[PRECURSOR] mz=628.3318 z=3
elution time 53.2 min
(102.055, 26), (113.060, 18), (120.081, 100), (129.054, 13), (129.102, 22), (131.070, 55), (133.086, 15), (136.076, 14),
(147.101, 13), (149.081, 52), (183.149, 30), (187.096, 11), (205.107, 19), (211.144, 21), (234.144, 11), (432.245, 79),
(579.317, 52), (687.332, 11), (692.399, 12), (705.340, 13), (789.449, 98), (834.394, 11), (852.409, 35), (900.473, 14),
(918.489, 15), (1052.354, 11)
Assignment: DKISSSSFIEPIFPTSK
Reliability: high
Formula: C86H135N19O28
Calculated monoisotopic mass: 1881.9724 Da
Precursor mass error: +0.6 ppm
Intensity explained: 71%
Bond coverage: 8 of 16
From protein: Protein O-mannosyl-transferase TMTC3 (TMTC3, Q6ZXV5)
Annotated peaks:
  102.055 E immonium
  120.081 F immonium
  129.102 y1-H2O
  183.149 PI-CO internal
  211.144 PI internal
  234.144 y2
  432.245 y4
  579.317 y5
  687.332 b7-H2O
  692.399 y6
  705.340 b7
  789.449 y7
  834.394 b8-H2O
  852.409 b8
  900.473 y8-H2O
  918.489 y8

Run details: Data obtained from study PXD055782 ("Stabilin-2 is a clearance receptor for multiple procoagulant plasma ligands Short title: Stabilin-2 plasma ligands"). Derived from Homo sapiens. Conditions of this sample: material: cultured cells incubated with human plasma; treatment: human plasma and biotin (TurboID proximity labeling); extract: streptavidin pull-down of biotinylated proteins. Proteolysis: trypsin. MS2 spectra: HCD, acquired on Q Exactive.